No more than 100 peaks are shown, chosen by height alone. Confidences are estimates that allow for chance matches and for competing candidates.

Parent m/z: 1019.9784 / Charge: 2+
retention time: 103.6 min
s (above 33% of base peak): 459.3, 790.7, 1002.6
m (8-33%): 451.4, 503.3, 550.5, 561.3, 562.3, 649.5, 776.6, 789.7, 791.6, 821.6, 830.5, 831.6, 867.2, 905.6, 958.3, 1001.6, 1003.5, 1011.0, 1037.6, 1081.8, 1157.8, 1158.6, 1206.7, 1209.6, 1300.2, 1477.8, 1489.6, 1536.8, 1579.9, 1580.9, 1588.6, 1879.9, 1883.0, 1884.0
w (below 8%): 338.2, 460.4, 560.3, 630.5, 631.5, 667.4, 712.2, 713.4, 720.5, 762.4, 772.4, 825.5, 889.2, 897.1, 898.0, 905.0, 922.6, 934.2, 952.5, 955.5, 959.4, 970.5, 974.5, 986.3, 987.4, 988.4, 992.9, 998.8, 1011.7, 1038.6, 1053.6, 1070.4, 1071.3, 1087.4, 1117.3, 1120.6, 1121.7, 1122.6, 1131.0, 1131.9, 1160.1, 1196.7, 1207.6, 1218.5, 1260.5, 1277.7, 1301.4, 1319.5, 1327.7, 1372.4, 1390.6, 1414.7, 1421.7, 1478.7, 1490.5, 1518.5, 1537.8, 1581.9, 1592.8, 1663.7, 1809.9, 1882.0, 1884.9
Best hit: (+42.01)-SDQDHSMDEMTAVVK(+304.21) (99%)
Modified residues: acetylation on the N-terminus and a TMTpro tag on K15 | Formula: C77[13C]7H136N20[15N]2O32S2 | Bonds covered: 13 of 14 | Protein: Transcription factor Sp1 (SP1, P08047) | Location: 2-16 | Observed mass: 2037.942 Da | Order not fixed by the main ion series: Q3-D4
Peak assignments: 1011.0 (parent-H2O++); 1489.6 (b13); 451.4 (y1); 1588.6 (b14); 821.6 (y5); 550.5 (y2); 649.5 (y3); 776.6 (y11++); 958.3 (b8); 1081.8 (y7); 1218.5 (b10); 1087.4 (b9); 1414.7 (y10); 1390.6 (b12); 952.5 (y6); 955.5 (y14++); 1372.4 (b12-H2O); 1070.4 (b9-NH3); 1196.7 (y8); 1319.5 (b11); 1327.7 (y9); 712.2 (b6); 720.5 (y4); 1071.3 (b9-NH3 isotope); 898.0 (y13++); 631.5 (y3-H2O); 1490.5 (b13 isotope); 959.4 (b8 isotope)

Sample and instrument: The sample is from Homo sapiens. Sample conditions: strain: HEK293A; material: cells; extract: streptavidin pulldown of biotinylated proteins; multiplexed conditions: Galphaq(Q209L)-TurboID, Galphaq(wild type)-TurboID, TurboID-CaaX control. Digestion: trypsin. How were the spectra acquired? On Orbitrap Fusion, using CID. Expect fragment mass errors of up to 0.5 m/z.